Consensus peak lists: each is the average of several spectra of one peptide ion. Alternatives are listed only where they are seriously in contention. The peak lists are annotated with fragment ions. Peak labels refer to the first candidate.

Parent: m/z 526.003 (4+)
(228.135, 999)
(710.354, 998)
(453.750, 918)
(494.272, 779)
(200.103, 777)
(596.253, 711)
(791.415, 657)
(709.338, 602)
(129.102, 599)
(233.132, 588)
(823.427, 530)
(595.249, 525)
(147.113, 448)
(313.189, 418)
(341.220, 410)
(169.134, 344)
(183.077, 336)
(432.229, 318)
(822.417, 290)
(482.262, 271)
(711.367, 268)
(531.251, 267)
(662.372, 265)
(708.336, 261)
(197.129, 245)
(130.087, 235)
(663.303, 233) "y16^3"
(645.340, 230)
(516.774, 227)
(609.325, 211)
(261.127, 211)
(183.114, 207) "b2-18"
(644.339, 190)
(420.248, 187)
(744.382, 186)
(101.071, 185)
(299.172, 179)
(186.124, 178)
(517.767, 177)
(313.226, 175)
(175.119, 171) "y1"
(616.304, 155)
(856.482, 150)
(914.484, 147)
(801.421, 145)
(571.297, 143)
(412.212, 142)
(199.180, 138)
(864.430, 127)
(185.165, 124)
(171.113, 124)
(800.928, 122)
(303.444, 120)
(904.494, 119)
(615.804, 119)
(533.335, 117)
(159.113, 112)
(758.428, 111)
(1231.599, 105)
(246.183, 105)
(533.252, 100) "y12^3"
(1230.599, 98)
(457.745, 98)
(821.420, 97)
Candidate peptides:
  ISGVFEHC[+57.0215]ESRKEFYGR (prob. 0.60)

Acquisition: Species: Escherichia coli. MS2 fragmentation method: HCD.